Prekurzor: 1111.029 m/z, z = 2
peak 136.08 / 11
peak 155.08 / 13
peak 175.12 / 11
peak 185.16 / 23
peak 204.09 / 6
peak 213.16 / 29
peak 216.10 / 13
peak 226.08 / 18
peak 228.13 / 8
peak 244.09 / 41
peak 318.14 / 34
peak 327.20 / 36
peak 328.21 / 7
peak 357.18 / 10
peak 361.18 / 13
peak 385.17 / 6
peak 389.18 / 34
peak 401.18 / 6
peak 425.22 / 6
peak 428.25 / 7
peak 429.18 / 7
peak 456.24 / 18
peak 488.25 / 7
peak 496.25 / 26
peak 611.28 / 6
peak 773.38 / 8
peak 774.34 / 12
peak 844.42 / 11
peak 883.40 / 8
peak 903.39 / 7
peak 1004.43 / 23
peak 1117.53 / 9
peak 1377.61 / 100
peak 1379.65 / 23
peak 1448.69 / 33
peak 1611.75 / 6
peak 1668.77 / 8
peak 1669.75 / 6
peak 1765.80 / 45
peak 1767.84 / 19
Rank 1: VLNEPGYAPYITEYDASYR (99%)
PTMs: none; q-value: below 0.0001; Precursor neutral mass: 2220.043 Da
Ion assignments:
peak 136.08 / 11 imm(Y)
peak 155.08 / 13 PG internal
peak 175.12 / 11 y1
peak 185.16 / 23 a2
peak 204.09 / 6 ?
peak 213.16 / 29 b2
peak 216.10 / 13 NE-CO internal
peak 226.08 / 18 NE-H2O internal
peak 228.13 / 8 LN internal
peak 244.09 / 41 NE internal
peak 318.14 / 34 PGY internal
peak 327.20 / 36 b3
peak 328.21 / 7 ?
peak 357.18 / 10 LNE internal
peak 361.18 / 13 ?
peak 385.17 / 6 ?
peak 389.18 / 34 PGYA internal
peak 401.18 / 6 ?
peak 425.22 / 6 y3
peak 428.25 / 7 a4
peak 429.18 / 7 ?
peak 456.24 / 18 b4
peak 488.25 / 7 ?
peak 496.25 / 26 y4
peak 611.28 / 6 y5
peak 773.38 / 8 b7
peak 774.34 / 12 y6
peak 844.42 / 11 b8
peak 883.40 / 8 y15++
peak 903.39 / 7 y7
peak 1004.43 / 23 y8
peak 1117.53 / 9 y9
peak 1377.61 / 100 y11
peak 1379.65 / 23 ?
peak 1448.69 / 33 y12
peak 1611.75 / 6 y13
peak 1668.77 / 8 y14
peak 1669.75 / 6 ?
peak 1765.80 / 45 y15
peak 1767.84 / 19 ?

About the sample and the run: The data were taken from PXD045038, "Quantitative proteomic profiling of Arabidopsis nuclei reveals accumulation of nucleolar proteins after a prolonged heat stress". Origin (species): Arabidopsis thaliana. The study asks how heat stress changes the nuclear proteome of Arabidopsis seedlings. Nuclei were isolated from 15-day-old Col-0 seedlings at 22 °C, after 37 °C for 4 h or 24 h, and after 24 h recovery at 22 °C, with three biological replicates each, and analysed by label-free quantification. Sample conditions: strain: Col-0; material: seedling nuclei; time: 15-day-old seedlings; medium: MS medium with 1% sucrose; extract: nuclear protein extract. The peptides come from proteins digested with trypsin. Instrument used: Q Exactive Plus.